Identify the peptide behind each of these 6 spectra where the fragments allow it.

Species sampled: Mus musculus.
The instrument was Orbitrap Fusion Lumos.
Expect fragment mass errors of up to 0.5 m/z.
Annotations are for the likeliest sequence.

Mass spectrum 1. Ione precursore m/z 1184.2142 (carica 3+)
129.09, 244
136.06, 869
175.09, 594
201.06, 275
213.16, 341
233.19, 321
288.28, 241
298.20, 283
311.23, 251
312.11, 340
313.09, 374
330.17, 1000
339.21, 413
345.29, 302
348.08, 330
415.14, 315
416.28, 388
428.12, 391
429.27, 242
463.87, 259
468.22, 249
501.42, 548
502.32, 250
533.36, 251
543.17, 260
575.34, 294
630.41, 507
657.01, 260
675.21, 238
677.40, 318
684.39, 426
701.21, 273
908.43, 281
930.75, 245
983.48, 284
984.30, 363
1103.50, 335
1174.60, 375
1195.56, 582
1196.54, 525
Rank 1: unassigned

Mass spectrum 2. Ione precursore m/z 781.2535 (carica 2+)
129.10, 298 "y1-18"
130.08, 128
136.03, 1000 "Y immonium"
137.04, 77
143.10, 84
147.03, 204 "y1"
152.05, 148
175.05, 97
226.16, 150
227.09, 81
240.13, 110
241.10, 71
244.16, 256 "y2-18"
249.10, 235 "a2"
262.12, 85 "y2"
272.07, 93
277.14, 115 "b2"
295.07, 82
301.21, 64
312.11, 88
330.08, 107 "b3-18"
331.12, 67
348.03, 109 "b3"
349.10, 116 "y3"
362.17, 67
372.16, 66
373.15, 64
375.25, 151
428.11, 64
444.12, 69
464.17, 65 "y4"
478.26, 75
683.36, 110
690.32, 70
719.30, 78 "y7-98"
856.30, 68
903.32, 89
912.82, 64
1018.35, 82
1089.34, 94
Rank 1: LYADS[Phospho]DS[Phospho]GEDSDK (confidence 95%)

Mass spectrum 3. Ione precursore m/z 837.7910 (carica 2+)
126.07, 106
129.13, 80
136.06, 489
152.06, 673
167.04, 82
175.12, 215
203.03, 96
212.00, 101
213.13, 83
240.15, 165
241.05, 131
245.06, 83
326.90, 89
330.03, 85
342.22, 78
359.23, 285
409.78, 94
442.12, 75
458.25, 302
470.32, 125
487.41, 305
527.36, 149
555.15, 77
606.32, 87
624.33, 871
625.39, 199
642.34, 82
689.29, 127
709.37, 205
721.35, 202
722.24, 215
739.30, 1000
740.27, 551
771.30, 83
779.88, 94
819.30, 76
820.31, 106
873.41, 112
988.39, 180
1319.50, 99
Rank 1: not identified

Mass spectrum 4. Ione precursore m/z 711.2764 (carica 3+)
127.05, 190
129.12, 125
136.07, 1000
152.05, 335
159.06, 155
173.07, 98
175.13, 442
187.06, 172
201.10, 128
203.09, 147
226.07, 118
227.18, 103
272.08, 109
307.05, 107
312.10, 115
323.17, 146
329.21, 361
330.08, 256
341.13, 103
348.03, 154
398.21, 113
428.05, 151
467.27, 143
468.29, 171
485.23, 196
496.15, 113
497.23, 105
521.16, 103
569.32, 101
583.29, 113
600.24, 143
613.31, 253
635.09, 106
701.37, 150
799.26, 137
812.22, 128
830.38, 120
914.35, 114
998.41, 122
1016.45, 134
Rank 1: none found

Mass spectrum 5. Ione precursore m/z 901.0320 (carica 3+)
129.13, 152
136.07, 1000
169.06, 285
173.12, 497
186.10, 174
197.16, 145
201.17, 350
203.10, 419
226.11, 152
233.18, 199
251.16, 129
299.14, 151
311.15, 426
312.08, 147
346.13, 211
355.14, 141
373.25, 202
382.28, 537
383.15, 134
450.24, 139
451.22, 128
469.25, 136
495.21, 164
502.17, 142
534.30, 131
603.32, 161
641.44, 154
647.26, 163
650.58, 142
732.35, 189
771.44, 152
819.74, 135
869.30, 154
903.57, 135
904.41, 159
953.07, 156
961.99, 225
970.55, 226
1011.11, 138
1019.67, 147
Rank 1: unassigned

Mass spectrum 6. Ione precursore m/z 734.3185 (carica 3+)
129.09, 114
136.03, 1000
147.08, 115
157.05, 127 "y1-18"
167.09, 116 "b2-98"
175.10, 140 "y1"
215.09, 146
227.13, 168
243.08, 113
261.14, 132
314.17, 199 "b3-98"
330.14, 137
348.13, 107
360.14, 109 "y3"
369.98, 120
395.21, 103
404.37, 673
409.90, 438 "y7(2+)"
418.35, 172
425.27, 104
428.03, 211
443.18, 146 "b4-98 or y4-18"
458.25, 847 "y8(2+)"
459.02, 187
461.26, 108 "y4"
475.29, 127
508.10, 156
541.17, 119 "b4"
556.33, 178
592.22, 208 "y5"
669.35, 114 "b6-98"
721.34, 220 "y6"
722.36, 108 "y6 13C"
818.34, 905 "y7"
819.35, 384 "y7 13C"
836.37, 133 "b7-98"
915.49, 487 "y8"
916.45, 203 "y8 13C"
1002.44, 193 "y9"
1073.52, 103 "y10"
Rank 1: S[Phospho]PFEIIS[Phospho]PPASPPEMTGQR (confidence 98%)